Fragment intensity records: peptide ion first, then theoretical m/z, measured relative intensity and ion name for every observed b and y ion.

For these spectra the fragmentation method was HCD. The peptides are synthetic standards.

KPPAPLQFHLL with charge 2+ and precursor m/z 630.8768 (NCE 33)
1035.60 [84] y9
879.51 [27] b8
867.51 [59] y7
566.83 [100] y10^2
565.33 [20] b10^2
518.30 [22] y9^2
508.79 [53] b9^2
394.24 [31] b4
382.24 [29] y3
245.19 [22] y2
226.15 [59] b2

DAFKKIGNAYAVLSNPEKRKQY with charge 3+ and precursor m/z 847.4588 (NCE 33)
1432.79 [9] y12
1361.75 [10] y11
1262.69 [47] y10
1179.62 [7] b11
1149.60 [76] y9
1108.58 [9] b10
1062.57 [41] y8
1040.07 [28] y18^2
976.02 [34] y17^2
948.53 [100] y7
945.52 [14] b9
919.48 [36] y16^2
890.97 [9] y15^2
851.47 [12] y6
798.43 [9] y13^2
760.44 [14] b7
722.43 [52] y5
716.90 [7] y12^2
703.41 [33] b6
681.38 [9] y11^2
639.85 [10] b12^2
631.85 [29] y10^2
594.34 [26] y4
590.33 [50] b5
575.30 [29] y9^2
554.79 [5] b10^2
531.79 [17] y8^2
474.77 [60] y7^2
473.26 [5] b9^2
462.23 [7] b4
438.23 [10] y3
361.72 [3] y5^2
334.14 [66] b3
310.14 [14] y2
187.07 [48] b2
182.08 [29] y1

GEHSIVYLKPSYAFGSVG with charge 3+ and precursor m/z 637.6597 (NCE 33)
1027.56 [12] b9
899.46 [87] b8
825.42 [10] b15^2
796.91 [9] b14^2
786.38 [68] b7
723.37 [58] b13^2
694.37 [8] y13^2
687.86 [20] b12^2
623.31 [100] b6
606.32 [8] b11^2
524.25 [53] b5
466.23 [3] y5
411.16 [64] b4
324.13 [46] b3
262.14 [4] y3
187.07 [4] b2
175.11 [66] y2

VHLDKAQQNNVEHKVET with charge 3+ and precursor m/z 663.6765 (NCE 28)
1148.58 [2] b10
1069.53 [5] y9
955.48 [5] y8
945.48 [5] y16^2
935.48 [6] b16^2
876.95 [100] y15^2
870.96 [15] b15^2
841.44 [6] y7
821.43 [24] b14^2
820.41 [26] y14^2
792.44 [3] b7
762.89 [8] y13^2
757.38 [7] b13^2
742.37 [13] y6
698.84 [3] y12^2
688.85 [7] b12^2
663.33 [63] y11^2
624.33 [62] b11^2
613.33 [13] y5
599.30 [5] y10^2
593.34 [5] b5
574.79 [7] b10^2
535.27 [2] y9^2
517.77 [3] b9^2
478.25 [1] y8^2
476.27 [11] y4
465.25 [6] b4
421.22 [1] y7^2
396.72 [1] b7^2
350.22 [20] b3
348.18 [3] y3
307.17 [2] y5^2
249.11 [6] y2
237.13 [85] b2
120.07 [5] y1

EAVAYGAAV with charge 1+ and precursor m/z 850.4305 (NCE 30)
733.35 [33] b8
662.31 [49] b7
591.28 [22] b6
480.25 [34] y5
371.19 [86] b4
300.16 [100] b3
201.09 [56] b2
189.12 [22] y2

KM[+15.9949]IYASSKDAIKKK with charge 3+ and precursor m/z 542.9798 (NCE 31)
797.39 [10] b7
749.92 [100] y13^2
740.91 [39] b13^2
710.35 [10] b6
702.45 [55] y6
676.40 [43] y12^2
619.86 [29] y11^2
612.82 [10] b11^2
587.42 [14] y5
538.33 [20] y10^2
520.76 [20] b9^2
502.81 [10] y9^2
415.78 [18] y7^2
403.30 [18] y3
389.22 [8] b3
351.73 [16] y6^2
276.14 [14] b2
275.21 [29] y2
147.11 [45] y1